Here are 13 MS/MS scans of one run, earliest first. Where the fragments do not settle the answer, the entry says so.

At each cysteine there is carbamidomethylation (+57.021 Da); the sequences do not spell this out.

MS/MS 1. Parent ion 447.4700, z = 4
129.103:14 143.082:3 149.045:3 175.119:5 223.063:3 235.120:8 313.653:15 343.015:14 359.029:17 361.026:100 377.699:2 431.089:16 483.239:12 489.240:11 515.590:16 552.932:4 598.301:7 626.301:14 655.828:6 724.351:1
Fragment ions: 175.119: y1+ | 313.653: y5++ | 377.699: y6++ | 483.239: y12+++ | 489.240: y4+ | 515.590: y13+++ | 626.301: y5+ | 655.828: y11++ | 724.351: y12++
Sequences that fit:
  GGQPHQDDVVKHGQER [highly likely]
Molecular formula: C73H115N27O26
Calculated monoisotopic mass: 1785.8507 Da
Error: +0.1 ppm
Organism: Pseudomonas putida

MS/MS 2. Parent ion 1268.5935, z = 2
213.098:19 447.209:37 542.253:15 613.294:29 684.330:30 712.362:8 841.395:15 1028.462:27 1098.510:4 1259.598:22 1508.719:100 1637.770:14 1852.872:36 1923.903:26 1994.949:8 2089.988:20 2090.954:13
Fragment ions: 213.098: y2+ | 447.209: y4+ | 542.253: b6+ | 613.294: b7+ | 684.330: b8+ | 712.362: y6+ | 841.395: y7+ | 1028.462: b11+ | 1098.510: y10+ | 1259.598: prec-H2O++ | 1508.719: y14+ | 1637.770: y15+ | 1852.872: y17+ | 1923.903: y18+ | 1994.949: y19+ | 2089.988: b21+
Sequences that fit:
  AAQEAAAASQEPALEAADEHKPHHG [highly likely]
Molecular formula: C106H162N34O39
Calculated monoisotopic mass: 2535.1738 Da
Error: -0.5 ppm
Organism: Pseudomonas putida

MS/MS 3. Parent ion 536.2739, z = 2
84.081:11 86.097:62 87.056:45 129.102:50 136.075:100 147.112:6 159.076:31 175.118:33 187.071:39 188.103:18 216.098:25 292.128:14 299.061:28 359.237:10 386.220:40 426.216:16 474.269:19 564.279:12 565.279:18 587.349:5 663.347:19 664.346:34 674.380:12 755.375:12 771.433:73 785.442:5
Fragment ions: 86.097: imm L/I | 87.056: imm N | 159.076: a2+ | 175.118: y1+ | 187.071: b2+ | 359.237: y3+ | 386.220: y7++ | 474.269: y4+ | 587.349: y5+ | 674.380: y6+ | 771.433: y7+
Sequences that fit:
  GENPSIDAIR [almost certain]
Molecular formula: C44H74N14O17
Calculated monoisotopic mass: 1070.5356 Da
Error: -2.2 ppm
Organism: Pseudomonas putida

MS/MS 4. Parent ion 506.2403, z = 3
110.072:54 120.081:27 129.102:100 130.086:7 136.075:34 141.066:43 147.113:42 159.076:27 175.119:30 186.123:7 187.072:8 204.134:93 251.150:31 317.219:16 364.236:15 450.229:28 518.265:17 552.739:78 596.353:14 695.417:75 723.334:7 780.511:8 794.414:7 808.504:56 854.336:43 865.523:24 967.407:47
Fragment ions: 110.072: imm H | 159.076: a2+ | 175.119: y1+ | 187.072: b2+ | 364.236: int(IIH) | 450.229: y4+ | 552.739: y9++ | 723.334: y12++ | 854.336: y7+ | 967.407: y8+
Sequences that fit:
  ADIIHICDETSSR [almost certain]
Molecular formula: C61H101N19O24S
Calculated monoisotopic mass: 1515.6988 Da
Error: +0.2 ppm
Organism: Pseudomonas putida

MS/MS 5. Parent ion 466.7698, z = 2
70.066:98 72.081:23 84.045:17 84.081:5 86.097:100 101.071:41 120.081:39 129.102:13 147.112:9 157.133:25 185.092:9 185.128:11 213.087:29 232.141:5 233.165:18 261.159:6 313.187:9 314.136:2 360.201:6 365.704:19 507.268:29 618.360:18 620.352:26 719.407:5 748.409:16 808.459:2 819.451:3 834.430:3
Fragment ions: 84.045: imm Q-NH3 | 86.097: imm L/I | 101.071: imm Q | 120.081: imm F | 157.133: a2+ | 185.128: b2+ | 232.141: y2+ | 233.165: int(LF-CO) | 261.159: int(LF) | 313.187: b3+ | 360.201: y3+ | 507.268: y4+ | 620.352: y5+ | 748.409: y6+ | 819.451: y7+
Sequences that fit:
  LAQLFQGR [almost certain]
Molecular formula: C42H69N13O11
Calculated monoisotopic mass: 931.5240 Da
Error: +1.2 ppm
Organism: Pseudomonas putida

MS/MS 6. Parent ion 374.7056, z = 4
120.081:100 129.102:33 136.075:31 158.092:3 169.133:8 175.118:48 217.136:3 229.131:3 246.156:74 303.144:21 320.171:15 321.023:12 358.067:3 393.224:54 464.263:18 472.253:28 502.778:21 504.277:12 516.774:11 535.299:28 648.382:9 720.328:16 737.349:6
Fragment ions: 120.081: imm F | 136.075: imm Y | 158.092: y1-NH3+ | 175.118: y1+ | 229.131: y2-NH3+ | 246.156: y2+ | 303.144: b2-NH3+ | 320.171: b2+ | 393.224: y3+ | 464.263: y4+ | 472.253: b8-H2O++ | 516.774: b9++ | 535.299: y5+ | 648.382: y6+ | 720.328: b6+
Sequences that fit:
  YRLDGDKLAAFAR [almost certain]
Molecular formula: C67H106N20O19
Calculated monoisotopic mass: 1494.7943 Da
Error: -0.7 ppm
Organism: Pseudomonas putida

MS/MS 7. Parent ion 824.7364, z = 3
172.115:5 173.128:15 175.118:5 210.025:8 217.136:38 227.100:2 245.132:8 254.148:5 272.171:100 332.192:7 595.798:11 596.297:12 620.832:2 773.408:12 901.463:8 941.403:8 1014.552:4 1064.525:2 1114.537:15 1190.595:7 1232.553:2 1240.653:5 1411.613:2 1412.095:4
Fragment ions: 217.136: a2+ | 245.132: b2+ | 332.192: y3+ | 620.832: y11++ | 773.408: y7+ | 901.463: y8+ | 1014.552: y9+ | 1114.537: y20++ | 1232.553: b11+ | 1240.653: y11+
Sequences that fit:
  MLTGQLYHAGCPELQAEQIANK [highly likely]
Molecular formula: C106H170N30O34S2
Calculated monoisotopic mass: 2471.1937 Da
Error: -2.6 ppm
Organism: Pseudomonas putida

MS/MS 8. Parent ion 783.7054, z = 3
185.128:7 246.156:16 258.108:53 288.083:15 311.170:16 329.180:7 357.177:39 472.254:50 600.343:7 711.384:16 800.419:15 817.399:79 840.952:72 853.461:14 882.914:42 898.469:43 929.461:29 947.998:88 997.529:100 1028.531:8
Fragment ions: 185.128: b2+ | 246.156: y2+ | 288.083: int(DGD) | 329.180: a4+ | 357.177: b4+ | 472.254: y4+ | 600.343: y5+ | 711.384: y6-H2O+ | 800.419: y7+ | 817.399: y15++ | 882.914: y16++ | 929.461: y8+ | 1028.531: y9+
Sequences that fit:
  IADGDLMGFDASQVEAEKPEAR [highly likely]
Molecular formula: C99H157N27O37S
Calculated monoisotopic mass: 2348.0954 Da
Error: -0.5 ppm
Organism: Pseudomonas putida

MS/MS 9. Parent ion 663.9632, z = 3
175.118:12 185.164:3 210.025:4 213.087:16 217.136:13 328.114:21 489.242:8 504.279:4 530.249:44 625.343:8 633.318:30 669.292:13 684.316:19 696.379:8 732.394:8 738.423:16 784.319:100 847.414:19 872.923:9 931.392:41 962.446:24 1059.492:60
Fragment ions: 175.118: y1+ | 213.087: int(PD) | 328.114: int(PDD) | 504.279: y4+ | 530.249: y9++ | 633.318: y5+ | 669.292: b7+ | 732.394: y6+ | 784.319: b8+ | 847.414: y7+ | 931.392: b9+ | 962.446: y8+ | 1059.492: y9+
Sequences that fit:
  DRAGGPDDFPDDVEELSR [almost certain]
Molecular formula: C82H124N24O34
Calculated monoisotopic mass: 1988.8712 Da
Error: -1.7 ppm
Organism: Pseudomonas putida

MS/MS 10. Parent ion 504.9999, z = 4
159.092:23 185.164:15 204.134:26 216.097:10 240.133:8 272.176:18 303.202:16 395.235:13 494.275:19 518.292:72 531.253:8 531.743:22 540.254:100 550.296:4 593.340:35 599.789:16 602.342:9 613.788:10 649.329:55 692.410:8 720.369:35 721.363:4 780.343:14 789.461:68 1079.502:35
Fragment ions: 159.092: imm W | 204.134: y2+ | 216.097: int(TN) | 272.176: a2+ | 303.202: y3+ | 518.292: y5+ | 531.253: b9-H2O++ | 540.254: b9++ | 613.788: b10++ | 649.329: y6+ | 720.369: y7+ | 1079.502: b9+
Sequences that fit:
  WIHHFGVSDFAAMTNVGK [highly likely]
Molecular formula: C93H133N25O24S
Calculated monoisotopic mass: 2015.9676 Da
Error: +1.4 ppm
Organism: Pseudomonas putida

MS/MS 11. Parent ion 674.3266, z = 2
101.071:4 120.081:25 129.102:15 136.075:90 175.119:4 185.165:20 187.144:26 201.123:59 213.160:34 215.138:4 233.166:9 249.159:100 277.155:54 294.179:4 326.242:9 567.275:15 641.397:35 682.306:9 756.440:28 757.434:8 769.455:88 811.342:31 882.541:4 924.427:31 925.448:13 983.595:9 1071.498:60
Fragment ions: 120.081: imm F | 129.102: y1-H2O+ | 136.075: imm Y | 249.159: a2+ | 277.155: b2+ | 294.179: y2+ | 567.275: y5+ | 682.306: y6+ | 811.342: y7+ | 924.427: y8+ | 1071.498: y9+
Sequences that fit:
  LYFLEDGSEFK [almost certain]
Molecular formula: C64H90N12O20
Calculated monoisotopic mass: 1346.6394 Da
Error: -0.6 ppm
Organism: Pseudomonas putida

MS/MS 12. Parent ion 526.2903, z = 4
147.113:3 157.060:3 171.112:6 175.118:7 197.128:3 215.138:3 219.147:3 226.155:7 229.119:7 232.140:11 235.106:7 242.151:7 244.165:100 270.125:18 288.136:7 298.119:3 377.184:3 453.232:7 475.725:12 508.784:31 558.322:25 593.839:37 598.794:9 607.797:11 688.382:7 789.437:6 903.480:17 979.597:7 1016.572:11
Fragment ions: 147.113: y1+ | 171.112: int(GI) | 215.138: a2+ | 226.155: y2-H2O+ | 229.119: int(ID) | 242.151: int(GIA) | 244.165: y2+ | 453.232: b4-H2O+ | 508.784: y9++ | 558.322: y10++ | 593.839: y11++ | 789.437: y7+ | 903.480: y8+ | 1016.572: y9+
Sequences that fit:
  ELIDFAGGIAVLNTGHLHPK [highly likely]
Molecular formula: C96H152N26O27
Calculated monoisotopic mass: 2101.1320 Da
Error: +0.0 ppm
Organism: Pseudomonas putida

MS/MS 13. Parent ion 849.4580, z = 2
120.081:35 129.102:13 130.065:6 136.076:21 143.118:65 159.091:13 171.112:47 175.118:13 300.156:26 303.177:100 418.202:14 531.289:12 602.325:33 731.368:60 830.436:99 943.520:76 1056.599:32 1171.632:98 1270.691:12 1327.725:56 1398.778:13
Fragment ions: 143.118: a2+ | 171.112: b2+ | 175.118: y1+ | 300.156: b3+ | 303.177: y2+ | 418.202: y3+ | 531.289: y4+ | 602.325: y5+ | 731.368: y6+ | 830.436: y7+ | 943.520: y8+ | 1056.599: y9+ | 1171.632: y10+ | 1270.691: y11+ | 1327.725: y12+
Sequences that fit:
  GIEAGVDLLVEAIDQR [about even]
  GIEAGVDLLVEALDQR [about even]

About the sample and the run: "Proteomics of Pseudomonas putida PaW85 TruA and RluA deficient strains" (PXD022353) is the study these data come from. Species of origin: Pseudomonas putida KT2440. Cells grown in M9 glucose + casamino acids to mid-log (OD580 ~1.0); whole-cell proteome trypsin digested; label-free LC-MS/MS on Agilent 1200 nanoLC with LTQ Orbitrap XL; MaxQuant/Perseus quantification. Experimental condition: strain: PaW85 (KT2440 isogenic); material: whole cells; genotype: wild type; medium: M9 glucose + casamino acids; time: mid-log phase. Digestion was done with trypsin. Spectra from LTQ Orbitrap XL.